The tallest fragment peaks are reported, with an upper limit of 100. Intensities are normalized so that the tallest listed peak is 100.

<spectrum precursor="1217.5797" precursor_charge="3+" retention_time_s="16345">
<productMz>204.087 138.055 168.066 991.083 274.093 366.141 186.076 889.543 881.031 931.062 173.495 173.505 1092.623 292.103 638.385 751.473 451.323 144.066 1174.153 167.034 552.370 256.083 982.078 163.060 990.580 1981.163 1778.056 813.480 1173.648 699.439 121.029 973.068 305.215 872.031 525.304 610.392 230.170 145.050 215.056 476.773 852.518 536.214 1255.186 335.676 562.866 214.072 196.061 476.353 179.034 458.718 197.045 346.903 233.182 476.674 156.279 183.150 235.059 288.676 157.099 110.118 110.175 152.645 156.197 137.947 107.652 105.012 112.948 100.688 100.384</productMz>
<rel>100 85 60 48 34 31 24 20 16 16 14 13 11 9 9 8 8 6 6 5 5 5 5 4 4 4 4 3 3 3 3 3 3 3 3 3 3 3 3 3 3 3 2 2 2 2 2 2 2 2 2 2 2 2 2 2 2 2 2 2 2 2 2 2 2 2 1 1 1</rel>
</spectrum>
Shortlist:
* [TMTpro]-GYLLTLN[Glycan:HexNAc3Hex6NeuAc1]FTK[TMTpro], probability 90%
Mods: a TMTpro tag on the N-terminus, an N-glycan of composition HexNAc3Hex6NeuAc1 on N7 and a TMTpro tag on K10; Formula: C143[13C]14H254N18[15N]4O74; Monoisotopic mass: 3649.7140 Da; Precursor mass error: +0.9 ppm; Matched intensity: 76%; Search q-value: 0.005; Source protein: Lysosome-associated membrane glycoprotein 1 (Lamp1, P11438); Protein positions: 91-100; Taxon: Mus musculus; Order taken from the database: G1-Y2
Fragment annotation:
HexNAc fragment oxonium	138.055
HexNAc fragment oxonium	144.066
HexNAc-2H2O oxonium	168.066
HexNAc-H2O oxonium	186.076
HexNAc oxonium	204.087
NeuAc-H2O oxonium	274.093
NeuAc oxonium	292.103
intact tag	305.215
HexHexNAc oxonium	366.141
y1	451.323
b2	525.304
y2	552.370
a3	610.392
b3	638.385
y3	699.439
b4	751.473
y4	813.480
b5	852.518
Y0++	889.543
Y1++	991.083
Y2++	1092.623
Y3++	1173.648
Y3++ M+1	1174.153
Y0	1778.056
Y1	1981.163

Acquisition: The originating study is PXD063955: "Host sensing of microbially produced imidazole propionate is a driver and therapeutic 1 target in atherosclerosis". Origin (species): Mus musculus. Protease: trypsin. MS2 spectra: HCD, acquired on Orbitrap Fusion.